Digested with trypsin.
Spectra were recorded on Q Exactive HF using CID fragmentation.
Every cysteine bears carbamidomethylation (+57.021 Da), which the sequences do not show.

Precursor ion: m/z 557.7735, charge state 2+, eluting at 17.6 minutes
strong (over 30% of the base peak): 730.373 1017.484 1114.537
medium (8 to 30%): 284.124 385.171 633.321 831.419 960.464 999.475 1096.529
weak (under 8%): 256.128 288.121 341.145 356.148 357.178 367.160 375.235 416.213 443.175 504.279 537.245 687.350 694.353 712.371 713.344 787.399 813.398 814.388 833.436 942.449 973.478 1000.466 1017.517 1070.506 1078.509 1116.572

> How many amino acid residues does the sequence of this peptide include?
A total of 10 residues.

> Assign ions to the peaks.
375.235 [y3] | 504.279 [y4] | 633.321 [y5] | 730.373 [y6] | 831.419 [y7] | 416.213 [y7^2] | 960.464 [y8] | 1017.484 [y9] | 284.124 [b3] | 385.171 [b4] | 713.344 [y6-17] | 357.178 [y6-17^2] | 814.388 [y7-17] | 942.449 [y8-18] | 999.475 [y9-18] | 1000.466 [y9-17] | 367.160 [b4-18] | 256.128 [a3] | 1114.537 [parent] | 288.121 [internal GET] | 356.148 [internal PEE] | 443.175 [internal PEES]

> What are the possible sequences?
PGETPEESLR (99%)

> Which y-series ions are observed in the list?
y3, y4, y5, y6, y7, y8 and y9.